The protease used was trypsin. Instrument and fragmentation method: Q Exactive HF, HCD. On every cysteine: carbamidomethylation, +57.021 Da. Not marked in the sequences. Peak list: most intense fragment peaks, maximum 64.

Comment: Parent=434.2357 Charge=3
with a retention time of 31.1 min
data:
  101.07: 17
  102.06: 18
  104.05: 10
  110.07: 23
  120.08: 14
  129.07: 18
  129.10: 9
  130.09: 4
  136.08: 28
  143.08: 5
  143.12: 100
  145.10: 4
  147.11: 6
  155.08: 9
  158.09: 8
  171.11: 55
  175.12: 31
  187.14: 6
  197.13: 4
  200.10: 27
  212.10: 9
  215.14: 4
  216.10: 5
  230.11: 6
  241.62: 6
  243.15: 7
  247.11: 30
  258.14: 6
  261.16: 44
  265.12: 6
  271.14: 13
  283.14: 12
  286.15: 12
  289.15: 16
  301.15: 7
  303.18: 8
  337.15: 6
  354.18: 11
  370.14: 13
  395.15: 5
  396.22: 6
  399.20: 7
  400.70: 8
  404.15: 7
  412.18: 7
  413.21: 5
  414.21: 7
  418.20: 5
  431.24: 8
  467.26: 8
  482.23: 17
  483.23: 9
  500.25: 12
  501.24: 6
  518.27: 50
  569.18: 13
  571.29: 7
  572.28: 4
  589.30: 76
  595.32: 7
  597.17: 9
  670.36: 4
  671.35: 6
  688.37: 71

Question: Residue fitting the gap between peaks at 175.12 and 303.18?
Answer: A gap of 128.06 fits glutamine (Q), residue mass 128.06.

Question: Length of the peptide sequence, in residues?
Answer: Peptide length = 13 residues.

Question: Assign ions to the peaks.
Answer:
m/z 101.07: a2
m/z 129.07: b2
m/z 143.08: AA internal
m/z 143.12: VA-CO internal
m/z 158.09: y1-NH3
m/z 171.11: VA internal
m/z 175.12: y1
m/z 187.14: TI-CO internal
m/z 197.13: TI-H2O internal
m/z 200.10: b3
m/z 212.10: QT-H2O internal
m/z 215.14: TI internal
m/z 216.10: SQ internal
m/z 230.11: QT internal
m/z 243.15: a4
m/z 258.14: VAS internal
m/z 271.14: b4
m/z 283.14: AQT-H2O internal
m/z 286.15: y2-NH3
m/z 301.15: AQT internal
m/z 303.18: y2
m/z 399.20: b5
m/z 414.21: y3-NH3
m/z 431.24: y3
m/z 482.23: b6-H2O
m/z 500.25: b6
m/z 501.24: y4-NH3
m/z 518.27: y4
m/z 571.29: y5-H2O
m/z 572.28: y5-NH3
m/z 589.30: y5
m/z 595.32: b7-H2O
m/z 670.36: y6-H2O
m/z 671.35: y6-NH3
m/z 688.37: y6

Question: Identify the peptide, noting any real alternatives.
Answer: AGAAQTIVASQQR
Confidence: 99%
Other contenders: none

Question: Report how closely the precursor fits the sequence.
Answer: We calculate m/z 434.2371, so the error is -3.3 ppm.

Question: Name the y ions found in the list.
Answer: y1, y2, y3, y4, y5 and y6.

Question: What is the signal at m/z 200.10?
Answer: m/z 200.10 is identified as b3, representing the first 3 residues (AGA), charge 1+.

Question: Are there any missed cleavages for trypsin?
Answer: Zero missed sites.